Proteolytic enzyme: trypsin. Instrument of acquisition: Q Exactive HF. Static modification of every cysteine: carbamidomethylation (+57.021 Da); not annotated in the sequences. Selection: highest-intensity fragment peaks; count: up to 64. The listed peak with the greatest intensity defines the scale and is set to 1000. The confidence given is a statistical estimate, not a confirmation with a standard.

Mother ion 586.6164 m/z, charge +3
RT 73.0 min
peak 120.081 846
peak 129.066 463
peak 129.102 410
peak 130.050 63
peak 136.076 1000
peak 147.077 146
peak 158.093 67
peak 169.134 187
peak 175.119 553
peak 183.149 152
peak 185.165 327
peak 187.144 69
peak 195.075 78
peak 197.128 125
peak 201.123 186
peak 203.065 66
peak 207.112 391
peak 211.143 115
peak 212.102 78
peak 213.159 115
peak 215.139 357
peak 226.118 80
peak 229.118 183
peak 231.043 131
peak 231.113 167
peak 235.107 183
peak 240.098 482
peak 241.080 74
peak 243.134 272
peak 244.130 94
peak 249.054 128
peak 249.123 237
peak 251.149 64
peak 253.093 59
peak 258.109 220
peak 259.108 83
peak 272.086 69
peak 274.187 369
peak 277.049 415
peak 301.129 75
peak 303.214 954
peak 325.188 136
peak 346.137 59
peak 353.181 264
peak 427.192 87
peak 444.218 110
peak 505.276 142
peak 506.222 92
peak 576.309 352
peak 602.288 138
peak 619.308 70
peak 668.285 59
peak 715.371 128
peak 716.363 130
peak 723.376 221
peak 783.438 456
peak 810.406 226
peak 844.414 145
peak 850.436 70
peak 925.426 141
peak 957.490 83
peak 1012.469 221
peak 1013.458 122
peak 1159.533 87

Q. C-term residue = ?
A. Arginine, symbol R.

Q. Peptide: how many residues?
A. 15 residues in total.

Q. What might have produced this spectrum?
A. EQLVEFSDSFASDKR (prob. 99%)

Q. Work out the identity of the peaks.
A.
  120.081 immonium F
  158.093 y(1)-NH3
  175.119 y(1)
  240.098 b(2)-H2O
  241.080 b(2)-NH3
  244.130 y(4)-H2O++
  258.109 b(2)
  303.214 y(2)
  353.181 b(3)-H2O
  505.276 y(4)
  576.309 y(5)
  723.376 y(6)
  810.406 y(7)
  925.426 y(8)
  1012.469 y(9)
  1159.533 y(10)